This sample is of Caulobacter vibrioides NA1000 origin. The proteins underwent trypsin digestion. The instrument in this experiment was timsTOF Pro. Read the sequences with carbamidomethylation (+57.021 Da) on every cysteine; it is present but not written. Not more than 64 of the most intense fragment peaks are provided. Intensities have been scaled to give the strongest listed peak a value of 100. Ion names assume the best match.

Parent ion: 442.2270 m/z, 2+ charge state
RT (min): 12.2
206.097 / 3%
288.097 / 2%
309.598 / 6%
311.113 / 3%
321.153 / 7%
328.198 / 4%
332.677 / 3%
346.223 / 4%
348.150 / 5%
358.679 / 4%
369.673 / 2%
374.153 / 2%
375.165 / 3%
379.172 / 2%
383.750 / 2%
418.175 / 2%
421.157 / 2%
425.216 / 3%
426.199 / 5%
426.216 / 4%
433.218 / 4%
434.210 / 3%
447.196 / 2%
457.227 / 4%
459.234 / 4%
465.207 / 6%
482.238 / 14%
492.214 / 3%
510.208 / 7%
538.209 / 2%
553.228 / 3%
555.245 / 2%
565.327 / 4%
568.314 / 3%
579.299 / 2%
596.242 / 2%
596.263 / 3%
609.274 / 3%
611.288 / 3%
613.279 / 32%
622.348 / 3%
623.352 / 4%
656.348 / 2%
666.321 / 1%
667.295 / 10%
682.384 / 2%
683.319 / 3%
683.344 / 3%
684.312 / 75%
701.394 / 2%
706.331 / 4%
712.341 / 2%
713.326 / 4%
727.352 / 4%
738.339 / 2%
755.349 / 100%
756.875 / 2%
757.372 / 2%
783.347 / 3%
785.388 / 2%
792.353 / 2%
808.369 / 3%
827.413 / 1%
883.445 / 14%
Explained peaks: 425.22 (y(3)) | 482.24 (y(4)) | 613.28 (y(5)) | 684.31 (y(6)) | 755.35 (y(7)) | 459.23 (b(5)) | 321.15 (y(2)-NH3) | 465.21 (y(4)-NH3) | 596.24 (y(5)-NH3) | 667.30 (y(6)-NH3) | 433.22 (p-H2O++) | 883.45 (p)
Shortlist:
- KAAMGSYR 99%
Elemental formula: C37H62N12O11S; Calculated monoisotopic mass: 882.4382 Da; Explained intensity: 63%; Bond coverage: 5 of 7; Organism: Caulobacter vibrioides; Measured neutral mass: 882.439 Da; Order not fixed by the main ion series: S6-R8